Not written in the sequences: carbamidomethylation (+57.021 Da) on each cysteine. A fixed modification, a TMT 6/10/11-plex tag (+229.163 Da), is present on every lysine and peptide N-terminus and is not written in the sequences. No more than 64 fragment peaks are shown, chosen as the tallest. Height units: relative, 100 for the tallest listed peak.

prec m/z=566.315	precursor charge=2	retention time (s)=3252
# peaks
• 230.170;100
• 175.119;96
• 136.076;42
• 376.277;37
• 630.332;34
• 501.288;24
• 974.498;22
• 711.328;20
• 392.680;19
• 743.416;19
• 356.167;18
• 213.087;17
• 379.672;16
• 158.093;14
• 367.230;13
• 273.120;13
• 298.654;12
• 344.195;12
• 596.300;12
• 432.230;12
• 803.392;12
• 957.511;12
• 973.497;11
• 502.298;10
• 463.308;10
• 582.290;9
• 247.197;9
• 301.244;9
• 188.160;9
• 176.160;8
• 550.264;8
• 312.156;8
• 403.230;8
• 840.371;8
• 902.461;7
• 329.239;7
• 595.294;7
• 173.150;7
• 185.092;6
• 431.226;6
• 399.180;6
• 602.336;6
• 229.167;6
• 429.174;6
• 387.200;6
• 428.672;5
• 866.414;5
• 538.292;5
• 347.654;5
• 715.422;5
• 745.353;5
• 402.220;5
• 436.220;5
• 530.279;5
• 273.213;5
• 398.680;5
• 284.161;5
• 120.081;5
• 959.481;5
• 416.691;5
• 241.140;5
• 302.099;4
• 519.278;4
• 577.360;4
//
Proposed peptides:
#1 VGDEIVDR (0.98)
Modifications: only the fixed ones | Molecular formula: C45[13C]4H83N12[15N]O17 | Calculated monoisotopic mass: 1130.6134 Da | Matched intensity: 43% | Bond coverage: 5 of 7 | Organism: Mus musculus | Precursor neutral mass: 1130.615 Da | Stretches of unproven order: G2-D3, V6-D7
Marked peaks: {"175.119": "y1", "502.298": "y4", "803.392": "y7", "329.239": "b1", "501.288": "b3", "630.332": "b4", "743.416": "b5", "957.511": "b7", "158.093": "y1-NH3", "273.120": "y2-NH3", "301.244": "a1", "602.336": "a4", "715.422": "a5", "302.099": "internal GDE", "230.170": "tag ion"}

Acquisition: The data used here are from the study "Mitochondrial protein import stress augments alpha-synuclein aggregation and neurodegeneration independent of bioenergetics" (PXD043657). The sample was obtained from Mus musculus. Mouse model of Parkinson disease expressing A53T alpha-synuclein was compared with the same model carrying a mild mitochondrial protein import clogger (Ant1 mutant). Detergent-insoluble fractions of spinal cord were analysed by TMT proteomics to find co-aggregating mitochondrial proteins. Sample conditions: material: spinal cord, Triton X-100 insoluble fraction; extract: 0.5% Triton X-100 insoluble fraction. Proteins were cut into peptides with trypsin. Source instrument: Orbitrap Fusion Lumos.